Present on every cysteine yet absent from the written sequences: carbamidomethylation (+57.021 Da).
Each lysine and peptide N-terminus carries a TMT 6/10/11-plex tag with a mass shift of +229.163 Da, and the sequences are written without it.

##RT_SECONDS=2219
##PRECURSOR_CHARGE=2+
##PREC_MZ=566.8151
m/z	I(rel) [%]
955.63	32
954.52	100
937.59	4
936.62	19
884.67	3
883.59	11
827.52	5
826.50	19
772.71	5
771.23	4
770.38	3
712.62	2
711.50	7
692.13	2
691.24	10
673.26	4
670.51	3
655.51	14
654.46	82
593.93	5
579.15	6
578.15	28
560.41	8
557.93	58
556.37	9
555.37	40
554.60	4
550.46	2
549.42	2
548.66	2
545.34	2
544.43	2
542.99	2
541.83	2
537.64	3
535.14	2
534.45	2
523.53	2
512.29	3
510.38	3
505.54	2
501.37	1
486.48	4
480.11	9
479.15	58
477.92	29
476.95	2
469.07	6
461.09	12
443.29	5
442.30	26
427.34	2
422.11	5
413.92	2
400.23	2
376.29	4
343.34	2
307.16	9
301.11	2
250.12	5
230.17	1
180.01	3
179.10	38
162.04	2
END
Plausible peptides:
#1 LVIVGDGAC, 99%
Chemical formula: C46[13C]4H86N11[15N]O15S; Monoisotopic mass: 1131.6161 Da; Precursor error: -0.4 ppm; Intensity explained: 83%; Bond coverage: 7 of 8; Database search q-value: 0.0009; Observed mass: 1131.616 Da
Peak annotations: y1 179.10; y2 250.12; y3 307.16; y4 422.11; b2 442.30; b2 iso1 443.29; y5-H2O 461.09; y5 479.15; y5 iso1 480.11; b3 555.37; b3 iso1 556.37; parent-H2O^2 557.93; y6 578.15; y6 iso1 579.15; b4 654.46; b4 iso1 655.51; y7-H2O 673.26; y7 691.24; y7 iso1 692.13; b5 711.50; b5 iso1 712.62; b6 826.50; b6 iso1 827.52; b7 883.59; b7 iso1 884.67; b8-H2O 936.62; b8-H2O iso1 937.59; b8 954.52; b8 iso1 955.63

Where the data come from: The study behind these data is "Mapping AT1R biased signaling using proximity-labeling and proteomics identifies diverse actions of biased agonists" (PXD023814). Origin (species): Homo sapiens. Experimental condition: material: cells (streptavidin-enriched proximity-labeled proteins); genotype: doxycycline-inducible AT1R-APEX overexpression; extract: biotin-streptavidin enrichment; method: TMT multiplexed labeling, Orbitrap. The protease used was trypsin. Method used for fragmentation: CID. Expect fragment mass errors of up to 0.5 m/z.